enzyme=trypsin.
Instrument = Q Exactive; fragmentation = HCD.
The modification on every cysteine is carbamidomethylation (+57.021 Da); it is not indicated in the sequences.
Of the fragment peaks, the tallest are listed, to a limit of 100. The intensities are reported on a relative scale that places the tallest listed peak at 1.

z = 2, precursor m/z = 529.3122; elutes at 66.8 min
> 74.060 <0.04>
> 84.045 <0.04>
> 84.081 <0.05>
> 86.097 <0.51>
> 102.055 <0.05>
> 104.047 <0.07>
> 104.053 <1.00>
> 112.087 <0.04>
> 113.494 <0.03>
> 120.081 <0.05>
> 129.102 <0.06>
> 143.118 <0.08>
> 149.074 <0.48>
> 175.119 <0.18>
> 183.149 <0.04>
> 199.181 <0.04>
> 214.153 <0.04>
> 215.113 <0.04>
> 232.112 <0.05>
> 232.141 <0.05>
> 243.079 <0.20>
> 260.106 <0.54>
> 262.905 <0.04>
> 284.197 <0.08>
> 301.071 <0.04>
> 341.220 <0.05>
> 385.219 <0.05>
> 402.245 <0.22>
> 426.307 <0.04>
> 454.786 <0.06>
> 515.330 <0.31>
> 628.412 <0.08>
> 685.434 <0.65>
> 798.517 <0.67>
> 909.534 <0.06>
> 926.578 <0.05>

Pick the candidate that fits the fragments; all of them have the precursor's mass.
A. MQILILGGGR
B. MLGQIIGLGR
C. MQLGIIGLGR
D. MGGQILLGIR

Choice C, MQLGIIGLGR.

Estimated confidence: 99%
Interpreted peaks:
- Imm-Q-NH3, 84.045
- Imm-L/I, 86.097
- Imm-M, 104.053
- Imm-R-NH3, 112.087
- y(1), 175.119
- y(2)-NH3, 215.113
- a(2), 232.112
- y(2), 232.141
- b(2)-NH3, 243.079
- b(2), 260.106
- internal-LGI, 284.197
- internal-GIIG, 341.220
- y(4)-NH3, 385.219
- y(4), 402.245
- y(5), 515.330
- y(6), 628.412
- y(7), 685.434
- y(8), 798.517
- y(9), 926.578